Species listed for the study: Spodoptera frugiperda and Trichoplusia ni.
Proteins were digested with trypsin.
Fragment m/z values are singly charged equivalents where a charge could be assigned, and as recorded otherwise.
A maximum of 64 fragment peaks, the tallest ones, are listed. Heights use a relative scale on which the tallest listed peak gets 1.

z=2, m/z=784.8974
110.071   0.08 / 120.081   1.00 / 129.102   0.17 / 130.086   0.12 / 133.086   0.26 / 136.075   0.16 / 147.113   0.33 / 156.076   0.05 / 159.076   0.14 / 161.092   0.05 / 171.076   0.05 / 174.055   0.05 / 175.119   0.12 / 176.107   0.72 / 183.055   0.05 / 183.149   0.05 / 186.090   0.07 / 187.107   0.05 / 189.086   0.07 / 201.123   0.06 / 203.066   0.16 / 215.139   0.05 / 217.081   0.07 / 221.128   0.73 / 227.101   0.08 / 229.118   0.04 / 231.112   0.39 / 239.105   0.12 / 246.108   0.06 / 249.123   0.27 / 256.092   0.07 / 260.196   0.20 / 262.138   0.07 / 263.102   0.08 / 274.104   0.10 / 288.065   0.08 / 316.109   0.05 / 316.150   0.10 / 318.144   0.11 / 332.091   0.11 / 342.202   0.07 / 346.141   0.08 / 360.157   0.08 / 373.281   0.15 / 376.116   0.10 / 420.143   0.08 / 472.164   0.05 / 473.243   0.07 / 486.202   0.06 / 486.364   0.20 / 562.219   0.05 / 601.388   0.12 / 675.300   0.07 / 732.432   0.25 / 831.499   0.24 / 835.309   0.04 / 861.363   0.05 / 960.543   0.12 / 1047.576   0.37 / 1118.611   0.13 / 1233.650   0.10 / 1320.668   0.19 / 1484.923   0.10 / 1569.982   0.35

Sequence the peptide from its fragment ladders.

Precursor record: m/z 784.8974 | charge 2+ | neutral mass 1567.780 Da.

y series, C-terminal residue first, counted from water plus a proton (19.018):
y1 147.113: +128.095 = K
y2 260.196: +113.083 = L/I
y3 373.281: +113.085 = L/I
y4 486.364: +113.083 = L/I
y5 601.388: +115.024 = D
y6 732.432: +131.044 = M
y7 831.499: +99.067 = V
y8 960.543: +129.044 = E
y9 1047.576: +87.033 = S
y10 1118.611: +71.035 = A
y12 1320.668: +202.057 = a mass that would fit D + S
Interval from the last y ion to the full peptide (MH+): 248.12 = a mass that would fit F + T

Sequence with mass gaps: [248.12 Da][202.057 Da]ASEVMDLLLK. Each L may be isoleucine.

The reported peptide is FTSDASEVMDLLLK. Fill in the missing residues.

- FT: calculated 248.116, observed 248.12
- SD: calculated 202.059, observed 202.057
Total: 1567.780 Da calculated, 1567.780 Da from the precursor.

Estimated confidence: firm, 99%
Ions assigned: 120.081 = imm. F | 129.102 = y1-18 | 130.086 = y1-17 | 147.113 = y1 | 159.076 = int(AS) | 161.092 = int(TS-28) | 171.076 = int(TS-18) | 189.086 = int(TS) | 201.123 = int(EV-28) | 203.066 = int(SD) | 217.081 = int(SE) | 221.128 = a2 | 229.118 = int(EV) | 231.112 = b2-18 | 249.123 = b2 | 256.092 = int(SDA-18) | 260.196 = y2 | 274.104 = int(SDA) | 316.150 = int(SEV) | 318.144 = b3-18 | 342.202 = int(DLL) | 346.141 = int(VMD) | 360.157 = int(EVM) | 373.281 = y3 | 473.243 = int(MDLL) | 486.364 = y4 | 601.388 = y5 | 732.432 = y6 | 831.499 = y7 | 960.543 = y8 | 1047.576 = y9 | 1118.611 = y10 | 1320.668 = y12